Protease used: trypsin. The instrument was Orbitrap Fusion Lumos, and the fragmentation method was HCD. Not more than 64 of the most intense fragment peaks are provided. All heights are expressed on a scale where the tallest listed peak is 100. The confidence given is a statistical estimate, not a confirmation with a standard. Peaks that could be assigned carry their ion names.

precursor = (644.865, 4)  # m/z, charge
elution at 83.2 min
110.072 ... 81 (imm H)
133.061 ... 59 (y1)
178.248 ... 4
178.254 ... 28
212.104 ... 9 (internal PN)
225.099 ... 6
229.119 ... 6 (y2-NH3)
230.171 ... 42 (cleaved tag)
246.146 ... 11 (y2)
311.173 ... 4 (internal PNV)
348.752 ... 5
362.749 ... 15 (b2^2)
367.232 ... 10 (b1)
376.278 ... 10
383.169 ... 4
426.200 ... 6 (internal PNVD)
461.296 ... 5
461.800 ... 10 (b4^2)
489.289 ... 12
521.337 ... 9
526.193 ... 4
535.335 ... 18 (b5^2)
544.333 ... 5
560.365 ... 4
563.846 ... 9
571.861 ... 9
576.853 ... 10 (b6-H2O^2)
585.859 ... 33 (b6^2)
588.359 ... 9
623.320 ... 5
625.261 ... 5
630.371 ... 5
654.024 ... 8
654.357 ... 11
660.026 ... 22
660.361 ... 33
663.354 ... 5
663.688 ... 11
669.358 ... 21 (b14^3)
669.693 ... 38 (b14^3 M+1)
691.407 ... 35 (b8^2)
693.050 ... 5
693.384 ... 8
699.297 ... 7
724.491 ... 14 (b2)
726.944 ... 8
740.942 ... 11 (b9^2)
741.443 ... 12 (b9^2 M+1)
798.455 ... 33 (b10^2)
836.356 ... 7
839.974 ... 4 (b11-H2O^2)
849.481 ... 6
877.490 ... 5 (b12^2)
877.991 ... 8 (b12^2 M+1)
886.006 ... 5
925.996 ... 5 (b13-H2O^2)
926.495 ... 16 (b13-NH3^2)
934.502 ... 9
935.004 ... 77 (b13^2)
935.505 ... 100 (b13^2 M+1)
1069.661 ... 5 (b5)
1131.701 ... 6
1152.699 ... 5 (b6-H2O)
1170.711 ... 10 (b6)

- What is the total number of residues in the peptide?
  Number of residues: 19.

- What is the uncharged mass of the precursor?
  2575.431 Da [(m/z − 1.00728) × 4].

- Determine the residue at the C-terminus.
  N, that is, asparagine.

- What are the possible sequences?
  [TMT6plex]-HK[TMT6plex]PTFTPNVDTGDHVIIIN
ID confidence: 99%

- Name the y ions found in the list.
  y1 and y2.

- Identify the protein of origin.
  Large ribosomal subunit protein uL13 (rplM, B8FW04), residues 40 to 58.

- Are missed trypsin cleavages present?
  No missed sites.

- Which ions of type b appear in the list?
  b1, b2, b4, b5, b6, b8, b9, b10, b12, b13 and b14.